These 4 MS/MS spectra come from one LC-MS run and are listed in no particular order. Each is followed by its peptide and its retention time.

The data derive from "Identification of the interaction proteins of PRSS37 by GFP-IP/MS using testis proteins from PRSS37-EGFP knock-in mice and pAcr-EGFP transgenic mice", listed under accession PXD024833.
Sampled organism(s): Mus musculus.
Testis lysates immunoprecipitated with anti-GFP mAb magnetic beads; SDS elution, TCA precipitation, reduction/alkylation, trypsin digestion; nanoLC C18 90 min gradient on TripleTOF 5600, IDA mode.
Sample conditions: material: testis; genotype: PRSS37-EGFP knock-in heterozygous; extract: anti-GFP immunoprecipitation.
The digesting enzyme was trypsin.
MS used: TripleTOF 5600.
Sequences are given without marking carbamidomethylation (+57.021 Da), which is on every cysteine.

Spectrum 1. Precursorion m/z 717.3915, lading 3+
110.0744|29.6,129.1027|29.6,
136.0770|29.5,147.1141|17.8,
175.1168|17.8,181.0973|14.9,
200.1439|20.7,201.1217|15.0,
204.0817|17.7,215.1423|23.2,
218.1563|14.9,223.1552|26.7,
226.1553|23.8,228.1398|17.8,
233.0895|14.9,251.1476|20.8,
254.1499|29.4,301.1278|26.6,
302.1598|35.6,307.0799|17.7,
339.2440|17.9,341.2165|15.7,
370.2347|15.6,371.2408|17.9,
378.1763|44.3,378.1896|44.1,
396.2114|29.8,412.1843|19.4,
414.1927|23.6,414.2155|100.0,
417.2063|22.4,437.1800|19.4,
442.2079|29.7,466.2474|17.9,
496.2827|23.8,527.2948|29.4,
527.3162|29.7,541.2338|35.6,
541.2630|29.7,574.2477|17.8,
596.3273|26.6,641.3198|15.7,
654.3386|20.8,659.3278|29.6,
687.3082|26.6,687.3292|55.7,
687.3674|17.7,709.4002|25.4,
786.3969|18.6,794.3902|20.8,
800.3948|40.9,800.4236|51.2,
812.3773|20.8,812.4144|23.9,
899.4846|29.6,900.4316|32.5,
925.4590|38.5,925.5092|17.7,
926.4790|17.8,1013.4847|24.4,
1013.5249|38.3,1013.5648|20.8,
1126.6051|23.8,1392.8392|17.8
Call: IYHLCIVNLVIGTLYCAK
ID confidence: 0.99
Alternative assignments: none
Peak annotations: 129.1027 y1-H2O, 136.0770 Y immonium, 147.1141 y1, 201.1217 y2-NH3, 378.1763 y3, 378.1896 y6^2, 414.2155 b3, 527.2948 b4, 541.2338 y4, 574.2477 internal-YHLC, 654.3386 y5, 687.3292 b5, 794.3902 y7-H2O, 800.4236 b6, 899.4846 b7, 1013.5249 b8, 1126.6051 b9
RT: 69.4 min

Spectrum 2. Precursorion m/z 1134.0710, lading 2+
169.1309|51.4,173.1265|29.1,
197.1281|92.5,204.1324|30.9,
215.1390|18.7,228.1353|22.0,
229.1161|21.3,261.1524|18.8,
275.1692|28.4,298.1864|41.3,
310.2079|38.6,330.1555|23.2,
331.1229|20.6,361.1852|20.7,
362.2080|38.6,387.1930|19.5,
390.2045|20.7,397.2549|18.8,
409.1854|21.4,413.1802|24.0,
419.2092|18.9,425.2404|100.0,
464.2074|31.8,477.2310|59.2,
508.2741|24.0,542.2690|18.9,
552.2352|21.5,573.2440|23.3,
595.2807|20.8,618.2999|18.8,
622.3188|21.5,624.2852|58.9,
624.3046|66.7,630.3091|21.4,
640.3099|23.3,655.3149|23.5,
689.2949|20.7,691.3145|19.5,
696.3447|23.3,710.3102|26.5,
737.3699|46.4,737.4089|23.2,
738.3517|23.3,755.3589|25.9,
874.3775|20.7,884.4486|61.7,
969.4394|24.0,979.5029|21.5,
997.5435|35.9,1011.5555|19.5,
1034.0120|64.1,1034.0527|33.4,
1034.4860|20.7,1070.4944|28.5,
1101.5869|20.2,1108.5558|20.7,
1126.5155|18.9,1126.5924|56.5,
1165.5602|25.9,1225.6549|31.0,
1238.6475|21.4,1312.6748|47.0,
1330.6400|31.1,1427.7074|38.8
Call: TVPVLDTNDSVELFIFDSAGK
ID confidence: 0.99
Alternative assignments: none
Peak annotations: 173.1265 a2, 204.1324 y2, 275.1692 y3, 331.1229 internal-DTN, 362.2080 y4, 390.2045 internal-ELF, 425.2404 internal-PVLD, 477.2310 y5, 624.3046 y6, 737.3699 y7, 884.4486 y8, 997.5435 y9, 1034.0120 y19^2, 1108.5558 y10-H2O, 1126.5924 y10, 1225.6549 y11, 1312.6748 y12, 1427.7074 y13
RT: 67.9 min

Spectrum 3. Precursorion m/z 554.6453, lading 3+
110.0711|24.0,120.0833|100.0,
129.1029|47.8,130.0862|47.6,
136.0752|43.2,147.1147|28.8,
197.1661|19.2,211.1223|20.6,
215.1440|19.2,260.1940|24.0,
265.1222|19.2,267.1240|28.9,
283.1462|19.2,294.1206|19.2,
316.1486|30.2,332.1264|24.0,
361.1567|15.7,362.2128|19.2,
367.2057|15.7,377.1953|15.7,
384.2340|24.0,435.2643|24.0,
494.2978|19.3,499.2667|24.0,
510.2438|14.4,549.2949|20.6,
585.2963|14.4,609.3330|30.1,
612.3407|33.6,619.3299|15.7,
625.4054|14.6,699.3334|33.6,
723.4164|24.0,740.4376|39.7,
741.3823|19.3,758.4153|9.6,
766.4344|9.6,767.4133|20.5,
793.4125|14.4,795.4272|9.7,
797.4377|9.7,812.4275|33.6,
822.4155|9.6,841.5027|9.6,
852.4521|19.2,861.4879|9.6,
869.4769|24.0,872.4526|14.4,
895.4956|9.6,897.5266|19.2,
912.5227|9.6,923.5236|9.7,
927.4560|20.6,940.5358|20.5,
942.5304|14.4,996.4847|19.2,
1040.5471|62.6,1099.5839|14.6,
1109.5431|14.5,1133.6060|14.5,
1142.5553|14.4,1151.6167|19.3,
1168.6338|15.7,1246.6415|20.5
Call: KLNRLDEALDSFLK
ID confidence: 0.99
Alternative assignments: none
Peak annotations: 120.0833 F immonium, 129.1029 y1-H2O, 130.0862 y1-NH3, 147.1147 y1, 260.1940 y2, 316.1486 internal-LDS, 362.2128 b6-NH3^2, 384.2340 internal-LNR, 494.2978 y4, 499.2667 internal-NRLD, 609.3330 y5, 619.3299 b11-H2O^2, 625.4054 b5, 723.4164 b6-NH3, 740.4376 b6, 758.4153 b13^2, 767.4133 y13^2, 852.4521 b7-NH3, 869.4769 b7, 912.5227 a8, 940.5358 b8, 1151.6167 b10-NH3, 1168.6338 b10
RT: 61.2 min

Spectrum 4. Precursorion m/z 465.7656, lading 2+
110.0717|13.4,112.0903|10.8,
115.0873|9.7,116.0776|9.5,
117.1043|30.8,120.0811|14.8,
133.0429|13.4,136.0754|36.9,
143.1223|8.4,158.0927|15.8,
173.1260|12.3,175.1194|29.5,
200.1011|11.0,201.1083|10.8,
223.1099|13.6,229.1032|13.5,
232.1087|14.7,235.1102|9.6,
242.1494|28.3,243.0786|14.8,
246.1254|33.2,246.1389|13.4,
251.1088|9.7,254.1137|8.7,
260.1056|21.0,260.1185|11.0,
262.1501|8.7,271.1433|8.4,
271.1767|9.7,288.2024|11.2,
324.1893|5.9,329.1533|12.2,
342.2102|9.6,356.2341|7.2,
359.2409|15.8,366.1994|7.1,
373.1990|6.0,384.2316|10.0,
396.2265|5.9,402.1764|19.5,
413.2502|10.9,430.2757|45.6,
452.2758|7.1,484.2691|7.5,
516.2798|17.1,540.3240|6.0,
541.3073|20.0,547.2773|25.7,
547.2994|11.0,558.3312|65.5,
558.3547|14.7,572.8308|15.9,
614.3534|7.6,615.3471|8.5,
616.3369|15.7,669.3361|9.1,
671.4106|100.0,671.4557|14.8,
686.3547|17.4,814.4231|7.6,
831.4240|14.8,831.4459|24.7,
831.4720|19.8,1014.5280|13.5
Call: VCLQAALR
ID confidence: 0.99
Alternative assignments: none
Peak annotations: 133.0429 C(cam) immonium, 158.0927 y1-NH3, 175.1194 y1, 232.1087 a2, 260.1056 b2, 271.1767 y2-NH3, 288.2024 y2, 342.2102 y3-NH3, 359.2409 y3, 402.1764 internal-CLQ, 413.2502 y4-NH3, 430.2757 y4, 541.3073 y5-NH3, 558.3312 y5, 671.4106 y6, 814.4231 y7-NH3, 831.4459 y7
RT: 32.8 min